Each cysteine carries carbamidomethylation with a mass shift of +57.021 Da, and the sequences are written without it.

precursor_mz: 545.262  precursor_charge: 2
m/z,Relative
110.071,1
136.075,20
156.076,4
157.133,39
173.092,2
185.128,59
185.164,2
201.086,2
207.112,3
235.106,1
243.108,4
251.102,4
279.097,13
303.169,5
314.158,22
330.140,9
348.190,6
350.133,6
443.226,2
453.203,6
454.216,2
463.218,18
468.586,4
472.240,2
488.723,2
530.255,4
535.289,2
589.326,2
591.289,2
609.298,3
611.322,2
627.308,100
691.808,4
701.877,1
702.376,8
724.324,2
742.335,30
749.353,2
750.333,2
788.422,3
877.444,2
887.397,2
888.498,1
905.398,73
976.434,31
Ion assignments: 110.07 [imm(H)]; 136.08 [imm(Y)]; 156.08 [y1]; 157.13 [a2]; 185.13 [b2]; 207.11 [internal AY-28]; 235.11 [internal AY]; 243.11 [y2]; 251.10 [internal YD-28]; 279.10 [internal YD]; 314.16 [y6^2]; 330.14 [y3]; 348.19 [b3]; 350.13 [internal AYD]; 443.23 [y4]; 453.20 [y8^2]; 463.22 [b4]; 472.24 [internal PSLSS]; 488.72 [y9^2]; 530.26 [y5]; 609.30 [y6-18]; 627.31 [y6]; 724.32 [y7-18]; 742.34 [y7]; 905.40 [y8]; 976.43 [y9]
Call: IAYDPSLSSH
Confidence: 99%
Modified residues: none; Matched intensity: 91%; Source protein: Protocadherin gamma-B1 (PCDHGB1, Q9Y5G3); Protein positions: 794-803

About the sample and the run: The biological source of the sample is Homo sapiens. Fragmented by HCD.